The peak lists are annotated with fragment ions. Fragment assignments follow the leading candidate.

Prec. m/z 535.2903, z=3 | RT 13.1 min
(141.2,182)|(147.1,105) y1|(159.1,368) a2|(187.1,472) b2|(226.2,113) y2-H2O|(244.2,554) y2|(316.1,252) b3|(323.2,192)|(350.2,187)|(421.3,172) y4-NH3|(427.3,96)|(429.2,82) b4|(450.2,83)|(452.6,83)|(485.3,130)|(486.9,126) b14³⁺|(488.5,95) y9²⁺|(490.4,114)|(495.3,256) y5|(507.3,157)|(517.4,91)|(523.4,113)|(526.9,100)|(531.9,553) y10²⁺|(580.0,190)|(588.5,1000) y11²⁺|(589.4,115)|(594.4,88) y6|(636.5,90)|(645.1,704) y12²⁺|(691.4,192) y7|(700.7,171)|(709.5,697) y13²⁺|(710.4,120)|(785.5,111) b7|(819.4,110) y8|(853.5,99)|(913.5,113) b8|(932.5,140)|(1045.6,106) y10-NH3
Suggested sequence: GEEILSRQPVGGHPK, high
Molecular formula: C69H114N22O22
Mass error: +0.8 ppm
Share of listed intensity explained: 72%
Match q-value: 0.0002
Organism: Mus musculus

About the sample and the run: Organism(s): Mus musculus. Conditions of this sample: material: pancreatic cancer cells; genotype: wild type (parental); extract: cell surface biotinylation enrichment. The proteins had been digested by trypsin. For these measurements the instrument was Orbitrap Fusion Lumos and fragmentation was done by HCD. The fragment scans are low resolution (about ±0.5 m/z).